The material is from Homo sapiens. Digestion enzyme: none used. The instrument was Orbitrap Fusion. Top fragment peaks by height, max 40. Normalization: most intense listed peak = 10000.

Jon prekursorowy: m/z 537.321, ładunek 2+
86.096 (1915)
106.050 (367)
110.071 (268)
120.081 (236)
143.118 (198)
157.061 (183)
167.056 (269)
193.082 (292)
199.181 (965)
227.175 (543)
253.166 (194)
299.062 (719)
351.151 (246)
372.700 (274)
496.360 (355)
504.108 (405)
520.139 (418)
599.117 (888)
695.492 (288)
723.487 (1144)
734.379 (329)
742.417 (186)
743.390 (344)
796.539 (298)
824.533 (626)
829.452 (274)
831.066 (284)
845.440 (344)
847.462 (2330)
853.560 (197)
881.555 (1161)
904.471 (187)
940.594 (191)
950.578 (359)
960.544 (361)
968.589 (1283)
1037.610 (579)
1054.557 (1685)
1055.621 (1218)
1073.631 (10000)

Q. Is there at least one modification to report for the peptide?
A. No, none.

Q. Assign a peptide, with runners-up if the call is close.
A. LLLRVQTGSS [confident, 99%]

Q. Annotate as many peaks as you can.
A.
86.096,Imm-L/I
106.050,y1
193.082,y2
199.181,a2
227.175,b2
351.151,y4
496.360,b4
695.492,a6
723.487,b6
734.379,y7
796.539,a7
824.533,b7
829.452,y8-H2O
847.462,y8
853.560,a8
881.555,b8
940.594,a9
950.578,b9-H2O
960.544,y9
968.589,b9
1073.631,precursor

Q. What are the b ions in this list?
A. b2, b4, b6, b7, b8 and b9.